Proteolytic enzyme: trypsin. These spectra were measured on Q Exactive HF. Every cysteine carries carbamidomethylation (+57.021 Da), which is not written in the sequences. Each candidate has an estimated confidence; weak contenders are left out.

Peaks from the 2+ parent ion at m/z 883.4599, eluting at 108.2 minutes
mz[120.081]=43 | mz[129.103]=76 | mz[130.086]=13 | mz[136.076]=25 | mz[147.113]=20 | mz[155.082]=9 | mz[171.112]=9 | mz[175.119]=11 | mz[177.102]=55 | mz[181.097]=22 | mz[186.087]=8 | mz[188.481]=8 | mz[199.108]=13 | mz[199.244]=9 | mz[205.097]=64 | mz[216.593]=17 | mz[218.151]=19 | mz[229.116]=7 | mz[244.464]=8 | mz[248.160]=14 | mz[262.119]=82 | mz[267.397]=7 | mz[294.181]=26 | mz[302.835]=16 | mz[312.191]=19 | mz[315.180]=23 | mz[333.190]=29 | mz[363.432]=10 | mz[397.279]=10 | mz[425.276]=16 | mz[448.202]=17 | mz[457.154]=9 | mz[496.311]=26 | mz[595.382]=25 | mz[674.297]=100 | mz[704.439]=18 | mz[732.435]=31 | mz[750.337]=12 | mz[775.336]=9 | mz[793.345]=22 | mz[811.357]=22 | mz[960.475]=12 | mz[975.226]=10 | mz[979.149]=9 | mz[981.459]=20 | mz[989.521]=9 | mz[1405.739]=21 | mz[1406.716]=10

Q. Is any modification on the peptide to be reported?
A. Yes, the peptide has deamidation on N14.

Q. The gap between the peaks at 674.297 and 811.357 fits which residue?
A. The match is histidine (H): gap 137.060, residue mass 137.059.

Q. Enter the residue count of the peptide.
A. Residue count: 17.

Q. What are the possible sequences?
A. GFGVPTLIAVHPEN[Deamidated]DAK
Conf.: 95%

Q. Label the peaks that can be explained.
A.
ion	m/z
Imm-F	120.081
y1-H2O	129.103
y1-NH3	130.086
y1	147.113
internal AV	171.112
a2	177.102
internal PT-H2O	181.097
internal PT	199.108
b2	205.097
y2	218.151
b3	262.119
internal PTL-H2O	294.181
internal PTL	312.191
internal LIAV	397.279
internal PTLI	425.276
y4	448.202
internal PEN[Deamidated]D	457.154
internal PTLIA	496.311
internal PTLIAV	595.382
y6	674.297
y7-H2O	793.345
y7	811.357
y9	981.459
y13	1405.739

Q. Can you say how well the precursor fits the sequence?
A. The calculated m/z is 883.4596, so the error is +0.3 ppm.

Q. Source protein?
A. Ketol-acid reductoisomerase (NADP(+)) (ilvC, B4F1U6, Proteus mirabilis), residues 168 to 184.

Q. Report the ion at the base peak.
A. Identity of m/z 674.297: y6 - the last 6 residues (PENDAK), charge 1+.

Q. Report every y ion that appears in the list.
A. y1, y2, y4, y6, y7, y9 and y13.